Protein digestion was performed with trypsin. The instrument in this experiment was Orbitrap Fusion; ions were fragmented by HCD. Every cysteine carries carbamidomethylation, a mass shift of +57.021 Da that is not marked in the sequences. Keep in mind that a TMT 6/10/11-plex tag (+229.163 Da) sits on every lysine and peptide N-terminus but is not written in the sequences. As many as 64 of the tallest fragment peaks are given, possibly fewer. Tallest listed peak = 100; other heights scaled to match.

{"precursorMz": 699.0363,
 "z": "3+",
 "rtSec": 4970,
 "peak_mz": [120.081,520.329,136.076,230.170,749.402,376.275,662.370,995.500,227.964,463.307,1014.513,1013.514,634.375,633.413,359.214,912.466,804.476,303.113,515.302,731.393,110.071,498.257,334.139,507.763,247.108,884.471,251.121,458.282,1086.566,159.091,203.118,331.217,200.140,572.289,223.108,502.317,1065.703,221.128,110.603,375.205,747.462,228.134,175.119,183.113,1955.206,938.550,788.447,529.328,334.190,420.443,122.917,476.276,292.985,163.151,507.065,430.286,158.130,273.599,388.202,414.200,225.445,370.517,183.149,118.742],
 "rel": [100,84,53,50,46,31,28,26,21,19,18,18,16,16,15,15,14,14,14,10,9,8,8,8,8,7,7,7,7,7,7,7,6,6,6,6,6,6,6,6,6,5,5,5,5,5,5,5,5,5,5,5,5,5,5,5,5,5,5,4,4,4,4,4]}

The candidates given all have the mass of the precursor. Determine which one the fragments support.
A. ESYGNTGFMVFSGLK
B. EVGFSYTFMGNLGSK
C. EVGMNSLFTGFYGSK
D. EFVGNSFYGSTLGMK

Candidate B. Matched b and y ion counts: 3 for A, 13 for B, 6 for C and 3 for D.

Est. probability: 99%
Assignments: 120.081 -> Imm-F; 136.076 -> Imm-Y; 200.140 -> NL-CO internal; 228.134 -> NL internal; 230.170 -> whole tag; 303.113 -> MGN internal; 331.217 -> a1+; 359.214 -> b1+; 376.275 -> y1+; 430.286 -> a2+; 458.282 -> b2+; 463.307 -> y2+; 502.317 -> y3-H2O+; 515.302 -> b3+; 520.329 -> y3+; 633.413 -> y4+; 634.375 -> a4+; 662.370 -> b4+; 731.393 -> b5-H2O+; 747.462 -> y5+; 749.402 -> b5+; 804.476 -> y6+; 884.471 -> a6+; 912.466 -> b6+; 995.500 -> b7-H2O+; 1013.514 -> b7+; 1014.513 -> b7+ M+1